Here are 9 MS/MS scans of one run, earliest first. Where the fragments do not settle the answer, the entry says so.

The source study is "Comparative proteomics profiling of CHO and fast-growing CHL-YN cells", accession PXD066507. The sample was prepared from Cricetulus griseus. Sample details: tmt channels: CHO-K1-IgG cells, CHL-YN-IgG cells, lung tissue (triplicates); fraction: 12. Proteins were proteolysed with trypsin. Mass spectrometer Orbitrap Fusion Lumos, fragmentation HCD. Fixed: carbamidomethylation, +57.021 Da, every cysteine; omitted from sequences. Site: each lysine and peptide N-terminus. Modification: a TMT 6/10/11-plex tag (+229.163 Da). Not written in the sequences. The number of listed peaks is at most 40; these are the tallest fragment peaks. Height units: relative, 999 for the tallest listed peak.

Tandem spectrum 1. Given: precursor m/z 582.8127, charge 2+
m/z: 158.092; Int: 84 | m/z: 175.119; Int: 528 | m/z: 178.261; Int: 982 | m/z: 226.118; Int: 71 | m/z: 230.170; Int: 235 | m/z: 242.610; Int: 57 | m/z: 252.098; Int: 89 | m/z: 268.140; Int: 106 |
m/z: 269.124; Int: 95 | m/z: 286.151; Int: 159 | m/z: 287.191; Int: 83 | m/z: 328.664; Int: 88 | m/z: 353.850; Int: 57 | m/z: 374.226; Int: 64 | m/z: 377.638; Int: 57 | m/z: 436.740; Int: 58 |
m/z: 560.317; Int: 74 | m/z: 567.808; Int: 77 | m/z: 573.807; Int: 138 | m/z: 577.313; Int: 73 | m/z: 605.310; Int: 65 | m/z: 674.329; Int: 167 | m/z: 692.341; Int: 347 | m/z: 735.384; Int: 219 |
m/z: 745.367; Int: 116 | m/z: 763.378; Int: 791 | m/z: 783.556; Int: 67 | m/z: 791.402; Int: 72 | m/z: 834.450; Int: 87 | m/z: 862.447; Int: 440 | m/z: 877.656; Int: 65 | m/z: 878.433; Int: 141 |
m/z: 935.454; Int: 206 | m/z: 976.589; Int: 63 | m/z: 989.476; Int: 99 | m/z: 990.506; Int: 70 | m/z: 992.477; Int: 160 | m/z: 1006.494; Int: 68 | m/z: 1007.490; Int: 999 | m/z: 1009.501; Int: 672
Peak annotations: 158.092 y1-NH3, 175.119 y1, 230.170 whole tag, 286.151 y2-NH3, 287.191 b1, 374.226 b2, 560.317 y5, 573.807 prec-H2O++, 577.313 a5, 605.310 b5, 674.329 b6-H2O, 692.341 b6, 735.384 a7, 745.367 b7-H2O, 763.378 b7, 791.402 y8, 834.450 a8, 862.447 b8, 878.433 y9, 990.506 b9
Putative IDs:
1. GSSGSSAVQR | high
PTMs: only the fixed ones; Species: Cricetulus griseus; Measured neutral mass: 1163.611 Da; Residues whose order the peaks leave open: S3-S5

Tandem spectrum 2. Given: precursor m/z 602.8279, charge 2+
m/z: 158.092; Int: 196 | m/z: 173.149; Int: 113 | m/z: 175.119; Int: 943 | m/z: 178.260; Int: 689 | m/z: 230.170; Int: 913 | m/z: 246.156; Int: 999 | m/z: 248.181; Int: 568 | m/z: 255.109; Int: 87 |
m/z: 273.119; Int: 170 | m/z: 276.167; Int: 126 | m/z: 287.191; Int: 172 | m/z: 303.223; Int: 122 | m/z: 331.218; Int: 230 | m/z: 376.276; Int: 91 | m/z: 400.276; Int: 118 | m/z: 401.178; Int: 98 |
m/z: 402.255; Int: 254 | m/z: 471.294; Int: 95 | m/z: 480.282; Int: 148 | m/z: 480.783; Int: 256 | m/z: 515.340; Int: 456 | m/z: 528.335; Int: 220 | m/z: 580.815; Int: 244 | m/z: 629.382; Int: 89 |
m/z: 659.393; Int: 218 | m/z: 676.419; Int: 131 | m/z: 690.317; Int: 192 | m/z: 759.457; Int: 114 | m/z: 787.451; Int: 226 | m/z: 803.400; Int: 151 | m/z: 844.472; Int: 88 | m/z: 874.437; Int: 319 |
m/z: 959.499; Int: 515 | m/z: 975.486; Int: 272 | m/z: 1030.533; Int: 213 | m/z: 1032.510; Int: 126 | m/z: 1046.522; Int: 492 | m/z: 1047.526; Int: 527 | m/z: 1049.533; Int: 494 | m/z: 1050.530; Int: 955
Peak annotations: 158.092 y1-NH3, 175.119 y1, 230.170 whole tag, 273.119 y2-NH3, 303.223 a1, 331.218 b1, 401.178 y3-NH3, 402.255 b2, 515.340 b3, 659.393 b5, 690.317 y6, 759.457 a6, 787.451 b6, 803.400 y7, 874.437 y8, 1030.533 b8
Putative IDs:
1. TALSGQQDR | high
PTMs: only the fixed ones; Measured neutral mass: 1203.641 Da; Residues whose order the peaks leave open: S4-G5, Q7-D8

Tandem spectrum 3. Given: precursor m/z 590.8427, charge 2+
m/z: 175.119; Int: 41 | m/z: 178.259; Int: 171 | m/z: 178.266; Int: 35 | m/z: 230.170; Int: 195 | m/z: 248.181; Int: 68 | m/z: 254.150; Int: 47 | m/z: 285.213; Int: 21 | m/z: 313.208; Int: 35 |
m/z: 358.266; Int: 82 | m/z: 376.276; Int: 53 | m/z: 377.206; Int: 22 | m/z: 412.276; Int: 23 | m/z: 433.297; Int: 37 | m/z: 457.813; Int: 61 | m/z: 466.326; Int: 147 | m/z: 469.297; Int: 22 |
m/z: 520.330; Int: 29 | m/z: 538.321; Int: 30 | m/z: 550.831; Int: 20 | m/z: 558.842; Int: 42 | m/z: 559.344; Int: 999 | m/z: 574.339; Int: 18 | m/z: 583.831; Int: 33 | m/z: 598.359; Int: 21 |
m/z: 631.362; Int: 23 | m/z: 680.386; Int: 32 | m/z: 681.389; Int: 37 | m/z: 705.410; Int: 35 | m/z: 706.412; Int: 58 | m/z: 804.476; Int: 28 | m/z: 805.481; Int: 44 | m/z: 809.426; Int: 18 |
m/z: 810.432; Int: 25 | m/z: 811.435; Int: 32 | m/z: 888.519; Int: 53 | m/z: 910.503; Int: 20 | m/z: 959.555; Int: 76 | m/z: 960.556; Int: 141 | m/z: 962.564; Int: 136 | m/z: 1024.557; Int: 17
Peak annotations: 230.170 whole tag, 358.266 y1-H2O, 376.276 y1, 377.206 b1, 412.276 b2-CH4SO, 433.297 y2, 469.297 b3-CH4SO, 520.330 y3, 558.842 prec-CH4SO++, 631.362 y4-NH3, 705.410 y5, 804.476 y6
Putative IDs:
1. M[Oxidation]VGQSGK | fairly high
PTMs: oxidation on M1; Measured neutral mass: 1179.671 Da; Residues whose order the peaks leave open: G3-Q4

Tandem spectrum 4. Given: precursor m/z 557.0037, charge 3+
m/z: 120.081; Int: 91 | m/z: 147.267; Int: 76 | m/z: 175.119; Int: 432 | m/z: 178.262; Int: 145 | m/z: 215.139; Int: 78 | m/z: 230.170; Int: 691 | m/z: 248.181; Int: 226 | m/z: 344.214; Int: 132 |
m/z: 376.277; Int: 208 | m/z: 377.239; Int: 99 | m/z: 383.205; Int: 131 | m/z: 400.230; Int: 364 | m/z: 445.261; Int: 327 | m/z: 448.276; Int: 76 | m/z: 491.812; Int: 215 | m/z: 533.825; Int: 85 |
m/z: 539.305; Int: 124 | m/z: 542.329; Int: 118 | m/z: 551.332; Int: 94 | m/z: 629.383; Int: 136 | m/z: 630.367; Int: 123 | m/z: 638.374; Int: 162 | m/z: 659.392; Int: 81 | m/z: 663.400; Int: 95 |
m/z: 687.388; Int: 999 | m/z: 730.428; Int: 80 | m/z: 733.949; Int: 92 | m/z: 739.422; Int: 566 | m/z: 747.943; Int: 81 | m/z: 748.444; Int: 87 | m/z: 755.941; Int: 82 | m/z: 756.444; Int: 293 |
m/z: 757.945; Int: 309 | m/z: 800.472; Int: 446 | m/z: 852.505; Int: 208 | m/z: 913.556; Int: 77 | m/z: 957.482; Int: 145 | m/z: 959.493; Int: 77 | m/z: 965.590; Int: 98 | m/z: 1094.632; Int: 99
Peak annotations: 175.119 y1, 215.139 int TL, 230.170 whole tag, 344.214 b1, 383.205 y3-NH3, 400.230 y3, 445.261 b2, 491.812 y8++, 539.305 y4-NH3, 551.332 prec-NH3+++, 638.374 y5-NH3, 659.392 a4, 663.400 y11++, 687.388 b4, 739.422 y6-NH3, 747.943 b11++, 748.444 b11++ iso1, 756.444 y6, 800.472 b5, 852.505 y7-NH3, 913.556 b6, 965.590 y8-NH3, 1094.632 y9-NH3
Putative IDs:
1. NTLELITVRPQR | high
PTMs: only the fixed ones; Measured neutral mass: 1667.989 Da; Residues whose order the peaks leave open: L3-E4, T7-R9, P10-Q11

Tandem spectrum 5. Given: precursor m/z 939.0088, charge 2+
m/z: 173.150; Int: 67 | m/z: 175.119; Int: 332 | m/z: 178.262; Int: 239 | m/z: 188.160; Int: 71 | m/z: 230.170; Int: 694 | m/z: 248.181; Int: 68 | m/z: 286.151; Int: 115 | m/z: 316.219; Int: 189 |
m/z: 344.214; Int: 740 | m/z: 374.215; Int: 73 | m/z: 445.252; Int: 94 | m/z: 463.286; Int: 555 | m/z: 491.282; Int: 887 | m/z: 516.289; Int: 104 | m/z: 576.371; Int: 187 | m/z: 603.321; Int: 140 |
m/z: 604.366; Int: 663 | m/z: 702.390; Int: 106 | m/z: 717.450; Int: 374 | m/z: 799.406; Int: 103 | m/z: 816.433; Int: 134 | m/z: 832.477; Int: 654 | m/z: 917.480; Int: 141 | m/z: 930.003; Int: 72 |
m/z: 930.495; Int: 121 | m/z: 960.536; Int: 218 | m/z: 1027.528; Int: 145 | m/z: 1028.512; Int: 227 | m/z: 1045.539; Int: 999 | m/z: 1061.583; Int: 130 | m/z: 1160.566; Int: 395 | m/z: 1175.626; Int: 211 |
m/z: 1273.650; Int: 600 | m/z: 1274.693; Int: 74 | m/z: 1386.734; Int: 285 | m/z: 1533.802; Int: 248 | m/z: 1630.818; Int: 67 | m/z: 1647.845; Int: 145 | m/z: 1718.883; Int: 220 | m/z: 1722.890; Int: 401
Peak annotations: 175.119 y1, 230.170 whole tag, 286.151 y2-NH3, 316.219 a1, 344.214 b1, 374.215 y3, 445.252 y4, 463.286 a2, 491.282 b2, 516.289 y5, 576.371 a3, 603.321 y6, 604.366 b3, 702.390 y7, 717.450 b4, 799.406 y8-NH3, 816.433 y8, 832.477 b5, 917.480 y9, 930.003 prec-H2O++, 930.495 prec-NH3++, 960.536 b6, 1027.528 y10-H2O, 1028.512 y10-NH3, 1045.539 y10, 1061.583 b7, 1160.566 y11, 1175.626 b8, 1273.650 y12, 1274.693 b9, 1386.734 y13, 1533.802 y14
Putative IDs:
1. NFILDQTNVSAAAQR | high
PTMs: only the fixed ones; Measured neutral mass: 1876.003 Da; Residues whose order the peaks leave open: A13-Q14

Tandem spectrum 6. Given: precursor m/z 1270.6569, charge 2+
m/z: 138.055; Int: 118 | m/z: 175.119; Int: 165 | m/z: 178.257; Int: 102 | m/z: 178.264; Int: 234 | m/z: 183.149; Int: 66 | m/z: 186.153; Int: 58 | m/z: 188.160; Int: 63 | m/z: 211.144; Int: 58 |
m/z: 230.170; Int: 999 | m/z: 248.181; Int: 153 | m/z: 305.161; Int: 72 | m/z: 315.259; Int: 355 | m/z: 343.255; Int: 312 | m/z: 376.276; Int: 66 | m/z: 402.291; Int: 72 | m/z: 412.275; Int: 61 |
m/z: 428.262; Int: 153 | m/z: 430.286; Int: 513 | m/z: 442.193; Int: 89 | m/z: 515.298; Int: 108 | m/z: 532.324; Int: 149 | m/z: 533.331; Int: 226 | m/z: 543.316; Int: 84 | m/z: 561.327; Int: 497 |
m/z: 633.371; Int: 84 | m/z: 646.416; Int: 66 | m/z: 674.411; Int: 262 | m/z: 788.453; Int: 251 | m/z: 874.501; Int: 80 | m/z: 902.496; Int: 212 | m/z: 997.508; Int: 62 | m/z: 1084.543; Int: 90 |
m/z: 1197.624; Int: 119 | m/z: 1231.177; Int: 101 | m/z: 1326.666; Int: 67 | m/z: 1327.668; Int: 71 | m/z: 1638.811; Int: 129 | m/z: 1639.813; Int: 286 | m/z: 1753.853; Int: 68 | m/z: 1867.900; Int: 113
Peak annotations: 175.119 y1, 183.149 int PI-CO, 211.144 int PI, 230.170 whole tag, 305.161 y2-NH3, 315.259 a1, 343.255 b1, 402.291 a2, 412.275 b2-H2O, 430.286 b2, 442.193 int PSQE, 515.298 y4-NH3, 532.324 y4, 533.331 a3, 543.316 b3-H2O, 561.327 b3, 633.371 y5, 646.416 a4, 674.411 b4, 788.453 b5, 874.501 a6, 902.496 b6, 997.508 y8, 1084.543 y9, 1197.624 y10, 1326.666 y11, 1327.668 y11 iso1, 1638.811 y14
Putative IDs:
1. ISMINNPSQEISYSNTPIFR | high
PTMs: only the fixed ones; Measured neutral mass: 2539.299 Da; Residues whose order the peaks leave open: P7-Q9, Y13-N15, P17-F19

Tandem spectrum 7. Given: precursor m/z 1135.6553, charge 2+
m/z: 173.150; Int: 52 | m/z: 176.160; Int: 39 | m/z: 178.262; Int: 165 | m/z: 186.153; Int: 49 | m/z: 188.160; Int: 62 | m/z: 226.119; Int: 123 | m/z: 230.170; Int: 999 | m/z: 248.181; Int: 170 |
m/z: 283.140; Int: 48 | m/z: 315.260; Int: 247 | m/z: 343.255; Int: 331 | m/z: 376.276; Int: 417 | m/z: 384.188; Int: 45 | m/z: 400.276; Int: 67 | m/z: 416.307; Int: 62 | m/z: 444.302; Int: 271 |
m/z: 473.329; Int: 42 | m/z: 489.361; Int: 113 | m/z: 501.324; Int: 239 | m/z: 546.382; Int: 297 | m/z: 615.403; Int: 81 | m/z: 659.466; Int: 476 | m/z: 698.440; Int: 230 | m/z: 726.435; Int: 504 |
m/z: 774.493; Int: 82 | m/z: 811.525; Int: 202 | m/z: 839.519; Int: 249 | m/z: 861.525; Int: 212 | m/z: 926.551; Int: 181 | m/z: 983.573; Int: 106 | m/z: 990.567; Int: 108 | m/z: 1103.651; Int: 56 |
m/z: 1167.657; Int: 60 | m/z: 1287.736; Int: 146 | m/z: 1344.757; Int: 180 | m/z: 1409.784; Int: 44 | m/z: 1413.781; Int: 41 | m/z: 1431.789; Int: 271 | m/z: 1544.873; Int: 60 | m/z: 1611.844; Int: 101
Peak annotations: 226.119 int PQ, 230.170 whole tag, 283.140 int GPQ, 315.260 a1, 343.255 b1, 376.276 y1, 384.188 int TGPQ, 416.307 a2, 444.302 b2, 473.329 a3, 489.361 y2, 501.324 b3, 546.382 y3, 659.466 y4, 698.440 a5, 726.435 b5, 774.493 y5, 811.525 a6, 839.519 b6, 861.525 y6, 926.551 b7, 983.573 b8, 990.567 y7, 1103.651 y8, 1167.657 b10, 1287.736 y10, 1344.757 y11, 1409.784 b12, 1413.781 y12-H2O, 1431.789 y12, 1544.873 y13, 1611.844 b14
Putative IDs:
1. LTGPQISGPSLESDLGLK | high
PTMs: only the fixed ones; Measured neutral mass: 2269.296 Da; Residues whose order the peaks leave open: P4-Q5, P9-S10

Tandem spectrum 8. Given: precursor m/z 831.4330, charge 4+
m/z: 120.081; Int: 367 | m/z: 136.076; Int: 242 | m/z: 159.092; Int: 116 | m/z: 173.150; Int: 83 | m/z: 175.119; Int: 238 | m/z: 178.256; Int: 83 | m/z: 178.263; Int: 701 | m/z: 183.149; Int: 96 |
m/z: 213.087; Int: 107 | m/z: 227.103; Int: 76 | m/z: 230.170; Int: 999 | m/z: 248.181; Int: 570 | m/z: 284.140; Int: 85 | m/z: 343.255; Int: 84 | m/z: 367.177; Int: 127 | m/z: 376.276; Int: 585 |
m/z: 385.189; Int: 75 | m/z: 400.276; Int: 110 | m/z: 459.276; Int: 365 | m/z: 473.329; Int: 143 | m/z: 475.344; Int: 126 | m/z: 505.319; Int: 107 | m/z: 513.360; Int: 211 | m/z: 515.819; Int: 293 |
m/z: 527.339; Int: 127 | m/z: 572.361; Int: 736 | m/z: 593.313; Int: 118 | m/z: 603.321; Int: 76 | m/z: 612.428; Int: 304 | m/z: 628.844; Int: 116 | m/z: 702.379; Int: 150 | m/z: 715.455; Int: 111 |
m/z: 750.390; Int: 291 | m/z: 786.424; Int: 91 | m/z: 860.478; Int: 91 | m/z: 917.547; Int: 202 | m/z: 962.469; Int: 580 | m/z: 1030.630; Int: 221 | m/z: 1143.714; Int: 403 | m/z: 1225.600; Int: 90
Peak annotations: 120.081 immonium F, 159.092 immonium W, 175.119 y1, 213.087 int DP, 230.170 whole tag, 284.140 int PW, 367.177 int PWT-H2O, 385.189 int PWT, 459.276 b5++, 515.819 b6++, 572.361 b7++, 603.321 y7, 750.390 y8, 917.547 b5, 962.469 y10, 1030.630 b6, 1143.714 b7
Putative IDs:
1. KASGDLIPWTVSEQFQDPDFGGLSGGR | fairly high
PTMs: only the fixed ones; Species: Cricetulus griseus; Measured neutral mass: 3321.703 Da; Residues whose order the peaks leave open: K1-D5, P8-D17, P18-D19, G21-G26

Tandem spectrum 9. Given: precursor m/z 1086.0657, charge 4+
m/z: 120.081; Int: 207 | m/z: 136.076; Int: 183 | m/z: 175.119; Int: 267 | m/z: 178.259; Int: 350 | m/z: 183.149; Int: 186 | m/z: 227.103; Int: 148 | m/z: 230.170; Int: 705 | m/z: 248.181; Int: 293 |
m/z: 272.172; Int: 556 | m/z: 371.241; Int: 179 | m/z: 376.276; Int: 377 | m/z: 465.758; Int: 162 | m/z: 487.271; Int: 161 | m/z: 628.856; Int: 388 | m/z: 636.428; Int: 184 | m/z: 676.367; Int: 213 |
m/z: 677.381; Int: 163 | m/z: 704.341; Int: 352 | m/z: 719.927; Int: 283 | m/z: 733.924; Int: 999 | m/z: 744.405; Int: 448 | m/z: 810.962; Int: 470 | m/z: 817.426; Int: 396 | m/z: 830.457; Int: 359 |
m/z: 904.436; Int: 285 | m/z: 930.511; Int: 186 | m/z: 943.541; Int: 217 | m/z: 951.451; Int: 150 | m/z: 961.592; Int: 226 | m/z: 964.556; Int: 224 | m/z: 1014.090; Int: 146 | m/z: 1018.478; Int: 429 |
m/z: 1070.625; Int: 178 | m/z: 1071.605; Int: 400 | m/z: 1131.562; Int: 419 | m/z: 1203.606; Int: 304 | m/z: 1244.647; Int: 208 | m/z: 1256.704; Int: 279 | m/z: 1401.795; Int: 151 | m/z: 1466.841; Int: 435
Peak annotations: 120.081 immonium F, 230.170 whole tag, 376.276 y1, 636.428 y3, 704.341 b5, 817.426 b6, 930.511 b7, 961.592 y6, 1203.606 b10, 1401.795 y10
Putative IDs:
1. SSANDLLASDIFASEPPGQTSPTGQPAAPQTNPLDLFK | low
Measured neutral mass: 4340.234 Da